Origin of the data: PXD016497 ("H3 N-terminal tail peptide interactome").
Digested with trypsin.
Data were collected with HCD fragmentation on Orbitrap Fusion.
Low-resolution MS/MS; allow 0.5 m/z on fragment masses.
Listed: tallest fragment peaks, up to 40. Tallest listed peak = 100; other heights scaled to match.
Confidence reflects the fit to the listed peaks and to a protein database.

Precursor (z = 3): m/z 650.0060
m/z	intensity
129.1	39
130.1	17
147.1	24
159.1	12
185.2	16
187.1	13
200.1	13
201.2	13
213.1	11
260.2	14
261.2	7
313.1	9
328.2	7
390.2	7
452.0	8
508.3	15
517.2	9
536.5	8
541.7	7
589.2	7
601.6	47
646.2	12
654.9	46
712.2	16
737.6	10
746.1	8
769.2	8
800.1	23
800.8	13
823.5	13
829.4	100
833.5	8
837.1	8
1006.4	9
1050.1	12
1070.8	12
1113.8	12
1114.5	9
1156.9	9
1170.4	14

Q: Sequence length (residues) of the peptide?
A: Peptide length = 17 residues.

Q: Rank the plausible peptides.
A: QALVLDPDNETYKSNLK
ID confidence: 99%

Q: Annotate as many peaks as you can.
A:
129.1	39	y1-H2O
130.1	17	n/a
147.1	24	y1
159.1	12	n/a
185.2	16	n/a
187.1	13	n/a
200.1	13	b2
201.2	13	n/a
213.1	11	n/a
260.2	14	y2
261.2	7	n/a
313.1	9	b3
328.2	7	y8+++
390.2	7	n/a
452.0	8	n/a
508.3	15	b5-NH3
517.2	9	n/a
536.5	8	n/a
541.7	7	n/a
589.2	7	y5
601.6	47	y16-H2O+++ or b16+++
646.2	12	n/a
654.9	46	y11++
712.2	16	y12++
737.6	10	b7
746.1	8	n/a
769.2	8	y13++
800.1	23	n/a
800.8	13	n/a
823.5	13	n/a
829.4	100	n/a
833.5	8	n/a
837.1	8	n/a
1006.4	9	n/a
1050.1	12	n/a
1070.8	12	n/a
1113.8	12	n/a
1114.5	9	n/a
1156.9	9	n/a
1170.4	14	n/a

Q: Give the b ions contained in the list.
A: b2, b3 and b7.

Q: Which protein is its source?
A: Small glutamine-rich tetratricopeptide repeat-containing protein alpha (XELAEV_18006214mg, A0A974E075), residues 181 to 197 (shared; other genes: 1).